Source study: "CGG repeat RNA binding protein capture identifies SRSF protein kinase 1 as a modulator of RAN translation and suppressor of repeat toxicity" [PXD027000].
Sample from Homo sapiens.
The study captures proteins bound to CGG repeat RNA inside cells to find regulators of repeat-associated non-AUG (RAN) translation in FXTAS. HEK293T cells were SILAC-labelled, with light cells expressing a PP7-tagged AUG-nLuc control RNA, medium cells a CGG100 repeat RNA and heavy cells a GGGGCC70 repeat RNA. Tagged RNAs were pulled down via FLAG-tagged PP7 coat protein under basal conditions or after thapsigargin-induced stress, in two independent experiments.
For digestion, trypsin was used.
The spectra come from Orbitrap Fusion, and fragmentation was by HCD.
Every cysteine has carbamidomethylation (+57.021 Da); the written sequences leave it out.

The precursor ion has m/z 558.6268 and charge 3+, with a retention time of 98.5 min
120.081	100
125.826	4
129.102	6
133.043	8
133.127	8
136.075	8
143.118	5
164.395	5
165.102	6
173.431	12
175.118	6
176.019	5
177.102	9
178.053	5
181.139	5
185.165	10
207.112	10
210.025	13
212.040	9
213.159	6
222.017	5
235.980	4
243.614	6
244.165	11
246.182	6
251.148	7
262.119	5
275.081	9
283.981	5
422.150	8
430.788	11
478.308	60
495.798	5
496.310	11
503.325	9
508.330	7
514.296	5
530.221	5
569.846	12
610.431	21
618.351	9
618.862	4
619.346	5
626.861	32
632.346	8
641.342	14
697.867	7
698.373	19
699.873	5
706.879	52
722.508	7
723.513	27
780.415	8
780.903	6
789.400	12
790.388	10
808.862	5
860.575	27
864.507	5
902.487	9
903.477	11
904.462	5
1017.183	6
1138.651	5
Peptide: GGFCNFMHLK[Label:2H(4)]PISR[Label:13C(6)]
Posterior probability: 0.99
Other contenders: none
Monoisotopic mass: 1672.8575 Da
Error: +0.6 ppm
Matched intensity: 58%
Backbone bonds with an ion: 10 of 13
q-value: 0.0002
Protein's organism: Homo sapiens
Neutral mass: 1672.859 Da
Residues whose order the peaks leave open: P11-S13
Ions assigned: 120.081 immonium F | 133.043 immonium C(cam) | 181.139 y1 | 251.148 y2-NH3 | 262.119 b3 | 275.081 int CN | 422.150 b4 | 430.788 y7^2 | 478.308 y4 | 496.310 y8^2 | 530.221 int NFMH | 569.846 y9^2 | 610.431 y5 | 618.351 y10-NH3^2 | 626.861 y10^2 | 698.373 y11-NH3^2 | 706.879 y11^2 | 723.513 y6 | 780.415 y12^2 | 860.575 y7